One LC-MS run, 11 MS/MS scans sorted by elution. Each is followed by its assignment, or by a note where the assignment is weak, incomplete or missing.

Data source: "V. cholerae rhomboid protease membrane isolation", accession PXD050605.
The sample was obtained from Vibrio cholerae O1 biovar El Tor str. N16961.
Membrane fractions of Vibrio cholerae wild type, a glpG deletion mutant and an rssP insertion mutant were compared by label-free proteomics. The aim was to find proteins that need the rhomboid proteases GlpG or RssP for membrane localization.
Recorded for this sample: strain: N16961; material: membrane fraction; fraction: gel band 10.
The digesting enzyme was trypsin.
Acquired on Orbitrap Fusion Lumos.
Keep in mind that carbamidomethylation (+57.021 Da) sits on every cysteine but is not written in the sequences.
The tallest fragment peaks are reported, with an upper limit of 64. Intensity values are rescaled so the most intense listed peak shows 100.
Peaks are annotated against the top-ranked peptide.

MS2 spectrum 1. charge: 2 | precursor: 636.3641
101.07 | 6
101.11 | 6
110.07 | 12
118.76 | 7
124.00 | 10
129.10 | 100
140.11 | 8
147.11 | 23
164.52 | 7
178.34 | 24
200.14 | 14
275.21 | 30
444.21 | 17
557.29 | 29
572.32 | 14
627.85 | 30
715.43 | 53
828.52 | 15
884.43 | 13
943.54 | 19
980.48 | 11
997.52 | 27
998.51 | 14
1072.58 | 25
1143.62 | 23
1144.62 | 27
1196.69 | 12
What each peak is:
147.11	y1 +K
275.21	y2 +K
715.43	y6
828.52	y7 +I
943.54	y8 +D
1072.58	y9 +E
1143.62	y10 +A
572.32	y10²⁺
200.14	b2 +KA
444.21	b4 +ED
557.29	b5 +I
884.43	b8 +PET
997.52	b9 +I
129.10	y1-H2O
101.11	a1
627.85	prec-NH3²⁺
1144.62	y10 M+1
Putative peptide: KAEDIPETIKK
Assignment confidence: 99%
Explained intensity: 81%
Taxon: Vibrio cholerae
Observed mass: 1270.714 Da

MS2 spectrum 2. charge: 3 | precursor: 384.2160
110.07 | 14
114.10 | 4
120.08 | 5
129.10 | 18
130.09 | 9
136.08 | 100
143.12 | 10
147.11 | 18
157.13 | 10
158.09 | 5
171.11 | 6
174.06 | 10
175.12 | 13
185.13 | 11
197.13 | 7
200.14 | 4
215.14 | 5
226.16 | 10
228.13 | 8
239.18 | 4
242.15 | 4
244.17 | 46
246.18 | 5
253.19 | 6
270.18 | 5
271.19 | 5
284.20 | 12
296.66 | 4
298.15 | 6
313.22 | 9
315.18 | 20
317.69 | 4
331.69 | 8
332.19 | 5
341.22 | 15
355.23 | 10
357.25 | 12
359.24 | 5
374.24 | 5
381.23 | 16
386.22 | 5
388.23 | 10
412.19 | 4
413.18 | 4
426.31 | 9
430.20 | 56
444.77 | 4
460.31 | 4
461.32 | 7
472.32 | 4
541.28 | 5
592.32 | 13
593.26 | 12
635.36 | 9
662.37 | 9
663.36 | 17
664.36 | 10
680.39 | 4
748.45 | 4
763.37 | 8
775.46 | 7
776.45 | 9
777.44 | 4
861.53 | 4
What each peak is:
175.12	y1 +R
359.24	y3 +AL
472.32	y4 +I
158.09	a2
110.07	immonium H
Putative peptide: ANQLDHIALR
Assignment confidence: 65%
Lower-ranked matches: PSPVPEWIPK as its M+1 isotope (prob. 5%)
More than one peptide fits the precursor and some of the fragments.
Observed mass: 1149.626 Da

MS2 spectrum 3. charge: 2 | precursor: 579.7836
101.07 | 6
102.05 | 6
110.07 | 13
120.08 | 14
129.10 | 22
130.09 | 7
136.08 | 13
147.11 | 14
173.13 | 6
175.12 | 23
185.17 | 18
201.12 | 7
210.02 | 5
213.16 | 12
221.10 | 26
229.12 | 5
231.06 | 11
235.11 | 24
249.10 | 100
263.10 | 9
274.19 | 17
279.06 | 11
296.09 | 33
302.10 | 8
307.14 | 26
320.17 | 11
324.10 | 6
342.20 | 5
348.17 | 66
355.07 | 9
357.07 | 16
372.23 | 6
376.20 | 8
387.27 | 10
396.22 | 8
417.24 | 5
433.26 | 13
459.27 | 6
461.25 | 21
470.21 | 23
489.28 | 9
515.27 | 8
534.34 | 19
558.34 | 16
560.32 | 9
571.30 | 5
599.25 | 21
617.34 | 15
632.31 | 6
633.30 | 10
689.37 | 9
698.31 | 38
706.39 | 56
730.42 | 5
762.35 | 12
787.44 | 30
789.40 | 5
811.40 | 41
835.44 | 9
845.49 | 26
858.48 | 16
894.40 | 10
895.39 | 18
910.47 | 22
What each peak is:
147.11	y1 +K
307.14	y2 +C
470.21	y3 +Y
599.25	y4 +E
698.31	y5 +V
811.40	y6 +I
910.47	y7 +V
249.10	b2 +[-17.0265]-QH
348.17	b3 +V
461.25	b4 +I
560.32	b5 +V
689.37	b6 +E
129.10	y1-H2O
130.09	y1-NH3
515.27	y8-H2O²⁺
221.10	a2
320.17	a3
433.26	a4
185.17	int(VI-CO)
201.12	int(VE-CO)
213.16	int(VI)
229.12	int(VE)
324.10	int(YC)
342.20	int(IVE)
101.07	immonium Q
102.05	immonium E
110.07	immonium H
136.08	immonium Y
Putative peptide: [-17.0265]-QHVIVEYCK
Assignment confidence: 99%
Explained intensity: 53%
Taxon: Vibrio cholerae
Observed mass: 1157.553 Da
Apparently also in the isolation window: DDAAGLQISNR, charge 2, m/z 580.29; its peaks: y1 175.12, b2 231.06, b3 302.10, y3 376.20, y4 489.28, y5 617.34, y6 730.42, y7 787.44, y8 858.48

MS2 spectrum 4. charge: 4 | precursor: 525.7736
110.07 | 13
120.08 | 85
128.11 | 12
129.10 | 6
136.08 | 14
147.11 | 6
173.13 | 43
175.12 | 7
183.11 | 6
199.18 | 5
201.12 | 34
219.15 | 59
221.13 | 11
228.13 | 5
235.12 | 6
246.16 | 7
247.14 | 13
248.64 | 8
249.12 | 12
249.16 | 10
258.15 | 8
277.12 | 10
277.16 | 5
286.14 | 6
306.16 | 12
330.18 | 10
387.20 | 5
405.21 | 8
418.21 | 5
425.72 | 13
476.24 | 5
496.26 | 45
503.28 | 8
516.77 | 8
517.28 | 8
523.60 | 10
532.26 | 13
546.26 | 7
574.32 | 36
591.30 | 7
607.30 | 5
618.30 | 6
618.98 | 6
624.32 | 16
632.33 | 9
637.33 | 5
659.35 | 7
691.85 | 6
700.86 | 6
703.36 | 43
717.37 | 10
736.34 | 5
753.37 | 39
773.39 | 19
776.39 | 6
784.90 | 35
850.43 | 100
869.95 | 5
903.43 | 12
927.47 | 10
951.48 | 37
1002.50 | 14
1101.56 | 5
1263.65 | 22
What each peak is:
175.12	y1 +R
496.26	y4 +PHS
248.64	y4²⁺
624.32	y5 +Q
753.37	y6 +E
1263.65	y11
632.33	y11²⁺
700.86	y12²⁺ +H
784.90	y14²⁺ +PA
523.60	y14³⁺
869.95	y16²⁺ +GL
927.47	y17²⁺ +D
247.14	b2 +VF
607.30	y5-NH3
736.34	y6-NH3
418.21	y7-NH3²⁺
691.85	y12-H2O²⁺
776.39	y14-NH3²⁺
219.15	a2
235.12	int(HP)
286.14	int(DGL)
306.16	int(PAH)
618.30	int(PAHPTN)
110.07	immonium H
120.08	immonium F
Putative peptide: VFDGLPAHPTNVVEQPHSR
Assignment confidence: 99%
Explained intensity: 43%
Taxon: Vibrio cholerae
Observed mass: 2099.065 Da

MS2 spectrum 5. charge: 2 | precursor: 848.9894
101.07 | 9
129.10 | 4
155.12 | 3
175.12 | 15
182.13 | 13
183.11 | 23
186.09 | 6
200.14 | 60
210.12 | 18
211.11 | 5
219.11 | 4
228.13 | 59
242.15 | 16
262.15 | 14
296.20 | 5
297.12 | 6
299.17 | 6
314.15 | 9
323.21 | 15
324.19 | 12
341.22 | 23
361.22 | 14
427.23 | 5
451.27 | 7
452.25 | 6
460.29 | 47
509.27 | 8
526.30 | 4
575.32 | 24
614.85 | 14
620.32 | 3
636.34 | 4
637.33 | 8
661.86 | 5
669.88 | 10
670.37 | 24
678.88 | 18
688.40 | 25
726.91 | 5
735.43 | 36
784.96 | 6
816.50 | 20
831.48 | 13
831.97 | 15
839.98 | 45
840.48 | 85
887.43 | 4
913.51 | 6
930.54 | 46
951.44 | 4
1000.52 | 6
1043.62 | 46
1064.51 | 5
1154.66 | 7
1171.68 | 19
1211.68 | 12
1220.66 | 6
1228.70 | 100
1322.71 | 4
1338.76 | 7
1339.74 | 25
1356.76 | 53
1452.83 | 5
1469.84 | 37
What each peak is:
175.12	y1 +R
262.15	y2 +S
361.22	y3 +V
460.29	y4 +V
575.32	y5 +D
688.40	y6 +L
816.50	y7 +K
930.54	y8 +N
1043.62	y9 +L
1171.68	y10 +Q
1228.70	y11 +G
614.85	y11²⁺
1356.76	y12 +Q
678.88	y12²⁺
1469.84	y13 +I
735.43	y13²⁺
784.96	y14²⁺ +V
228.13	b2 +QV
341.22	b3 +I
526.30	b5 +QG
913.51	y8-NH3
1154.66	y10-NH3
1211.68	y11-NH3
1338.76	y12-H2O
1339.74	y12-NH3
669.88	y12-H2O²⁺
670.37	y12-NH3²⁺
1452.83	y13-NH3
726.91	y13-NH3²⁺
210.12	b2-H2O
211.11	b2-NH3
323.21	b3-H2O
324.19	b3-NH3
451.27	b4-H2O
452.25	b4-NH3
509.27	b5-NH3
636.34	b6-H2O
637.33	b6-NH3
1220.66	b11-NH3
101.07	a1
200.14	a2
839.98	prec-H2O²⁺
840.48	prec-NH3²⁺
186.09	int(QG)
242.15	int(IQ)
299.17	int(IQG)
314.15	int(QGQ)
427.23	int(IQGQ)
Putative peptide: QVIQGQLNKLDVVSR
Assignment confidence: 99%
Explained intensity: 90%
Taxon: Vibrio cholerae
Observed mass: 1695.964 Da

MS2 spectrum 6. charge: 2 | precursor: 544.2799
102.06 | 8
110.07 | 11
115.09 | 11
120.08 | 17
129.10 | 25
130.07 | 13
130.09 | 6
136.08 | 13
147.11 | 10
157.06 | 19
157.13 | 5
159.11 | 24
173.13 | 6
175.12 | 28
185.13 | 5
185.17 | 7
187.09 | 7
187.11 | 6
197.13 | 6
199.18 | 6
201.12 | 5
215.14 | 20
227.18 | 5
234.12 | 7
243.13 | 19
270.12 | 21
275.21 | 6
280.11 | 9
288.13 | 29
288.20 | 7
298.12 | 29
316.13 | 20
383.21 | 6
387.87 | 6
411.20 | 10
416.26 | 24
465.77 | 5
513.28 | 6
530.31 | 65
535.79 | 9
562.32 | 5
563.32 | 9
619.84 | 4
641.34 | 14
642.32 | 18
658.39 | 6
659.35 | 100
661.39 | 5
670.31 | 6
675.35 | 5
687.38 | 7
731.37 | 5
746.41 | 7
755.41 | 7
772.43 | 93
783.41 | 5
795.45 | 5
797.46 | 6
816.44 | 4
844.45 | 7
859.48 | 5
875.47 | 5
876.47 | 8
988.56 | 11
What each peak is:
175.12	y1 +R
288.20	y2 +I
416.26	y4 +GA
530.31	y5 +N
659.35	y6 +E
772.43	y7 +L
316.13	b2 +EW
513.28	y5-NH3
641.34	y6-H2O
642.32	y6-NH3
755.41	y7-NH3
298.12	b2-H2O
411.20	b3-H2O
102.06	a1
288.13	a2
157.13	int(AI-CO)
185.13	int(AI)
215.14	int(LE-CO)
243.13	int(LE)
Putative peptide: EWLENGAIR
Assignment confidence: 99%
Explained intensity: 57%
Taxon: Vibrio cholerae
Observed mass: 1086.545 Da

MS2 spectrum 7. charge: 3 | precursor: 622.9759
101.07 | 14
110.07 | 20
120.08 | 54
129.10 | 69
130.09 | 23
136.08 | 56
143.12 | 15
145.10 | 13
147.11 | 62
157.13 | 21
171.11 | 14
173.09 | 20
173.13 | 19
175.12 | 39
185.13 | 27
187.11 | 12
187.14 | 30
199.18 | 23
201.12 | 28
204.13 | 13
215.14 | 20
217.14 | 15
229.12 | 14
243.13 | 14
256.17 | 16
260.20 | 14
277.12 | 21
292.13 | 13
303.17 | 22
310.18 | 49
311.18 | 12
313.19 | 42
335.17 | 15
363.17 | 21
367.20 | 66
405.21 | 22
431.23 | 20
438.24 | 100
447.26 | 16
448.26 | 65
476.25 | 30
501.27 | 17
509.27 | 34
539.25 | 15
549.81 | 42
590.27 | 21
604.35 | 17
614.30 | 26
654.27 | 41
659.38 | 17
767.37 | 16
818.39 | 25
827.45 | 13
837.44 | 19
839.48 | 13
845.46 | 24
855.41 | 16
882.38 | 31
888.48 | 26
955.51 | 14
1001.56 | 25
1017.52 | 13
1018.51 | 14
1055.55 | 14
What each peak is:
147.11	y1 +K
204.13	y2 +G
539.25	y5 +STM[+15.9949]
654.27	y6 +D
767.37	y7 +I
882.38	y8 +D
173.09	b2 +TA
501.27	b5 +INT
129.10	y1-H2O
130.09	y1-NH3
187.11	y2-NH3
818.39	y8-CH4SO
1018.51	y10-CH4SO
855.41	b9-NH3
145.10	a2
Putative peptide: TAINTLNGSIDIDSTM[+15.9949]GK
Assignment confidence: 90%
Explained intensity: 23%
Taxon: Vibrio cholerae
Observed mass: 1865.906 Da

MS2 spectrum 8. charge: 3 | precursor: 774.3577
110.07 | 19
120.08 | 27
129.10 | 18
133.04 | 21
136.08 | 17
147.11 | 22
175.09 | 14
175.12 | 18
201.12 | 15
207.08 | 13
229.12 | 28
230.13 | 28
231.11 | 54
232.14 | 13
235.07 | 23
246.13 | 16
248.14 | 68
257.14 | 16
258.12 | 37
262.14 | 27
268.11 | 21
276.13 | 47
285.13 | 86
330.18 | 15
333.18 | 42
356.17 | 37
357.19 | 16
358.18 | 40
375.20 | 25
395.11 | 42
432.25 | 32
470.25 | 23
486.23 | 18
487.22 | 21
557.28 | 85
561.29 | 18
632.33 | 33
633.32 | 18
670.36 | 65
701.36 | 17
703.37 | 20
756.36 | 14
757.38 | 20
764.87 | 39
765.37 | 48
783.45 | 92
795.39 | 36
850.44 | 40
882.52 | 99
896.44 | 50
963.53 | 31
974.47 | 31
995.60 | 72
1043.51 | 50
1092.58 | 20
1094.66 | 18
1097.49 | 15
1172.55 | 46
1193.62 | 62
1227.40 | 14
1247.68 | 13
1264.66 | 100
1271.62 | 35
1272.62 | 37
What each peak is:
175.12	y1 +R
232.14	y2 +G
470.25	y4 +HT
557.28	y5 +S
670.36	y6 +I
783.45	y7 +L
882.52	y8 +V
995.60	y9 +I
1094.66	y10 +V
235.07	b2 +M[+15.9949]S
395.11	b3 +C
207.08	a2
110.07	immonium H
133.04	immonium C(cam)
Putative peptide: M[+15.9949]SCINCTDNDVIVLISHTGR
Assignment confidence: 99%
Explained intensity: 27%
Taxon: Vibrio cholerae
Observed mass: 2320.051 Da
Apparently also in the isolation window: QFVEFTYAEVADK, charge 2, m/z 773.87; its peaks: y1 147.11, y2 262.14, b2 276.13, y3 333.18, b3 375.20, y4 432.25, y5 561.29, y6 632.33, y7 795.39, y8 896.44, y9 1043.51, y10 1172.55, y11 1271.62

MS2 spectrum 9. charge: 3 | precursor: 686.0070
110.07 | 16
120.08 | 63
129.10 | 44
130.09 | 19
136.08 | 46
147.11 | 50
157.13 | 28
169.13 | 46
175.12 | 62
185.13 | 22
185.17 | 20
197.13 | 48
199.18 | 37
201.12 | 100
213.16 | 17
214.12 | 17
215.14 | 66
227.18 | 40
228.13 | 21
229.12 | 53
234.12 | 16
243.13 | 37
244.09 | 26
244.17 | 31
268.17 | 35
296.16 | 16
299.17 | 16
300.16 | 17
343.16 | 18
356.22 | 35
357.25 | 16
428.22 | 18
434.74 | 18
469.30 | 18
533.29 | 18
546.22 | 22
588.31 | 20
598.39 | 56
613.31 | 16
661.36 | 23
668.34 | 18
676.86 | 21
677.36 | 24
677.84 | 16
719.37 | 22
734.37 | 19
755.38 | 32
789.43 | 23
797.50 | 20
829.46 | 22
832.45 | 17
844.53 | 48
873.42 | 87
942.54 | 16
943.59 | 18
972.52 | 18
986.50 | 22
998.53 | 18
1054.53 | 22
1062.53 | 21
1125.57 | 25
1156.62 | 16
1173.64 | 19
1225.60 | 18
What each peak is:
175.12	y1 +R
789.43	y6
1062.53	y9 +SGE
1225.60	y10 +Y
613.31	y10²⁺
734.37	y12²⁺ +LE
229.12	b2 +DL
998.53	y9-CH4SO
201.12	a2
120.08	immonium F
136.08	immonium Y
Putative peptide: DLVNFLEYSGEPM[+15.9949]KLER
Assignment confidence: 90%
Explained intensity: 24%
Taxon: Vibrio cholerae
Observed mass: 2054.999 Da

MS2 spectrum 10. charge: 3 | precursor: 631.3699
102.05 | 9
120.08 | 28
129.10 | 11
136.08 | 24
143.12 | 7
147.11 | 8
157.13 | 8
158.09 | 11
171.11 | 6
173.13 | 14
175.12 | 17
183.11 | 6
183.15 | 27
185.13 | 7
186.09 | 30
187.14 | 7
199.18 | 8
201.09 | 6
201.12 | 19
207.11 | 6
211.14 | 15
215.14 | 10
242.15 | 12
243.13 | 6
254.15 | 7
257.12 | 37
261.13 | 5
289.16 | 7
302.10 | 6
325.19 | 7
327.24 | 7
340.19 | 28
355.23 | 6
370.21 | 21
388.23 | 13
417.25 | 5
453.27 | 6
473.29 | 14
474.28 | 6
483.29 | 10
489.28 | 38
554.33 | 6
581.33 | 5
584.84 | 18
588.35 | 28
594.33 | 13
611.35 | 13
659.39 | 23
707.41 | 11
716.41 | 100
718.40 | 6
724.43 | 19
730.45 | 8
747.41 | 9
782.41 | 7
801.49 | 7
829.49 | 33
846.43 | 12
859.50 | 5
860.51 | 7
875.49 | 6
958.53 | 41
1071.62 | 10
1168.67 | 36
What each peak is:
175.12	y1 +R
289.16	y2 +N
388.23	y3 +V
489.28	y4 +T
588.35	y5 +V
659.39	y6 +A
716.41	y7 +G
829.49	y8 +I
958.53	y9 +E
1071.62	y10 +I
1168.67	y11 +P
584.84	y11²⁺
186.09	b2 +NA
257.12	b3 +A
370.21	b4 +L
483.29	b5 +L
554.33	b6 +A
611.35	b7 +G
724.43	b8 +L
594.33	b7-NH3
707.41	b8-NH3
158.09	a2
143.12	int(GL-CO)
157.13	int(AL-CO)
171.11	int(GL)
173.13	int(VT-CO)
183.11	int(VT-H2O)
183.15	int(LP-CO)
185.13	int(AL)
201.12	int(VT)
211.14	int(LP)
215.14	int(IE-CO)
242.15	int(LAG)
243.13	int(IE)
340.19	int(PIE)
355.23	int(LLAG)
453.27	int(LPIE)
581.33	int(PIEIGA)
102.05	immonium E
Putative peptide: NAALLAGLPIEIGAVTVNR
Assignment confidence: 99%
Explained intensity: 77%
Taxon: Vibrio cholerae
Observed mass: 1891.088 Da

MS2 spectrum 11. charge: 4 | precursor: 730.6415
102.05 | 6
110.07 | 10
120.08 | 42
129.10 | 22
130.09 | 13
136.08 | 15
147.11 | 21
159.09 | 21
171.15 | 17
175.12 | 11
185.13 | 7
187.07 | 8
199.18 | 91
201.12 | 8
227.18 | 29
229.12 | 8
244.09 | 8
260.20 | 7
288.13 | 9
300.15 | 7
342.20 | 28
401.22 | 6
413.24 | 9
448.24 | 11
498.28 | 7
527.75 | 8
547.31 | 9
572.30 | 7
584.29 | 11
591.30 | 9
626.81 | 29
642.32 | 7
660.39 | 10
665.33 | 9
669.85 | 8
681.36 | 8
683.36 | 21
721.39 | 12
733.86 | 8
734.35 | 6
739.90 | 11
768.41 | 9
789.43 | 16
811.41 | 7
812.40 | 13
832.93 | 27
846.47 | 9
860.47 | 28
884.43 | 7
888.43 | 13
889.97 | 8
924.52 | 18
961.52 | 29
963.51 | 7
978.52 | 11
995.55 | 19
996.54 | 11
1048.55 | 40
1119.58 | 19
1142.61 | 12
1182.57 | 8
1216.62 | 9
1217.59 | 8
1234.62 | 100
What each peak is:
147.11	y1 +K
260.20	y2 +I
924.52	y8
995.55	y9 +A
498.28	y9²⁺
1142.61	y10 +F
721.39	y13²⁺ +GEI
591.30	b9²⁺
626.81	b10²⁺ +A
683.36	b11²⁺ +I
739.90	b12²⁺ +I
768.41	b13²⁺ +G
832.93	b14²⁺ +E
1217.59	b21²⁺
129.10	y1-H2O
130.09	y1-NH3
978.52	y9-NH3
1234.62	b10-H2O
171.15	a2
185.13	int(AI)
187.07	int(GE)
201.12	int(DI-CO)
229.12	int(DI)
300.15	int(IGE)
102.05	immonium E
110.07	immonium H
120.08	immonium F
136.08	immonium Y
159.09	immonium W
Putative peptide: VVWHNRPYEAIIGEIFAGEHDILIK
Assignment confidence: 99%
Explained intensity: 49%
Taxon: Vibrio cholerae
Observed mass: 2918.537 Da
Apparently also in the isolation window: LIDASTAEIVETAK, charge 2, m/z 730.89; its peaks: b2 227.18, b3 342.20, b4 413.24, y4 448.24, y5 547.31, y6 660.39, y7 789.43, y8 860.47, y9 961.52, y10 1048.55, y11 1119.58